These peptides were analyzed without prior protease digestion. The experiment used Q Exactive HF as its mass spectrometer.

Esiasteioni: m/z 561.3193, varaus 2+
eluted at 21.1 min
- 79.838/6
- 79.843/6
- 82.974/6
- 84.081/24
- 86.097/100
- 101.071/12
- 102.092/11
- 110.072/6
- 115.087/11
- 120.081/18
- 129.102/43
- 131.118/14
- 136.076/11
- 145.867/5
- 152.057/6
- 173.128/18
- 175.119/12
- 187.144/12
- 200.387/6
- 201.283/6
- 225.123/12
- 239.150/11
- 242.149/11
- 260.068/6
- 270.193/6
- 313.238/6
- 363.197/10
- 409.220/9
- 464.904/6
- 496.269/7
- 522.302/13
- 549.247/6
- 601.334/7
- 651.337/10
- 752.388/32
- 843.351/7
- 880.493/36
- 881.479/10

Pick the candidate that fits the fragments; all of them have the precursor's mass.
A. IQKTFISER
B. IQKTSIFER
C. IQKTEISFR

The answer is C. The b and y ion matches total 5 for A, 5 for B and 7 for C.

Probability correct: 99%
Annotation:
L/I immonium 86.097
y_7 880.493
y_6 752.388
K-NH3 immonium 84.081
F immonium 120.081
y_4 522.302
y_1 175.119
b_2-NH3 225.123
Q immonium 101.071
b_2 242.149
y_5 651.337
y_3 409.220
y_8-NH3++ 496.269